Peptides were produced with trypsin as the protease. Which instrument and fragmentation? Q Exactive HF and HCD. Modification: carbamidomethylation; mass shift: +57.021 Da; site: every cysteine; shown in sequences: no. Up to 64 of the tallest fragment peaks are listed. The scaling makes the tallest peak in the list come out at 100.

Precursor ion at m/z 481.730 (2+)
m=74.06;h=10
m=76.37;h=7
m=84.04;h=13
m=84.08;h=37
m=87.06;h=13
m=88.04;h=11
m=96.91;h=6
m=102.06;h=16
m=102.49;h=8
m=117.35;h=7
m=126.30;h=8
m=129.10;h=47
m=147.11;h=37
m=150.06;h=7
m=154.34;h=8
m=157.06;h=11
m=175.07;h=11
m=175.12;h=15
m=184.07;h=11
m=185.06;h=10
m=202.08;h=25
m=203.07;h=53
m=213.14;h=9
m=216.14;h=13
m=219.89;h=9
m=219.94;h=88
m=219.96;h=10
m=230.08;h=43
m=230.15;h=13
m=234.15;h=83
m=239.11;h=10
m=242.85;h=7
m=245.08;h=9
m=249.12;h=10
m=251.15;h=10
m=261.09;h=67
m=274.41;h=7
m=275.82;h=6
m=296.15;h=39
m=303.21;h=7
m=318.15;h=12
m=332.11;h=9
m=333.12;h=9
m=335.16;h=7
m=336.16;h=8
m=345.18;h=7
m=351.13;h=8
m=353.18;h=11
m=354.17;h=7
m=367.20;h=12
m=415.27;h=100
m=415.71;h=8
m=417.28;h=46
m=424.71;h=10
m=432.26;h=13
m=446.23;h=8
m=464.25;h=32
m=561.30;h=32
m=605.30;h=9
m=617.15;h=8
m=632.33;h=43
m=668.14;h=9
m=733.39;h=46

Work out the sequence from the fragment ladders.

The precursor appears at m/z 481.730 with charge 2+; its neutral mass is 961.445 Da.

Start at 19.018 (water plus a proton) and follow the y series from the C-terminus:
y1 147.11: +128.09 = K
y2 303.21: +156.10 = R
y3 432.26: +129.05 = E
y4 561.30: +129.04 = E
y5 632.33: +71.03 = A
y6 733.39: +101.06 = T
MH+ - last y ion: 229.06 = a gap that fits D + N (order open)

That gives (229.06 Da)TAEERK; these steps do not settle the rest.

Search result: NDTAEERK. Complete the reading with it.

ND weighs 229.070, for the gap of 229.06.
The whole peptide comes to 961.446 Da, against 961.445 measured.

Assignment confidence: confident
Marked peaks: 74.06 = imm(T) | 84.04 = imm(E-H2O) | 84.08 = imm(K-NH3) | 87.06 = a1 | 88.04 = imm(D) | 102.06 = imm(E) | 129.10 = y1-H2O | 147.11 = y1 | 202.08 = a2 | 230.08 = b2 | 303.21 = y2 | 367.20 = y6^2+ | 415.71 = y7-H2O^2+ | 424.71 = y7^2+ | 432.26 = y3 | 561.30 = y4 | 632.33 = y5 | 733.39 = y6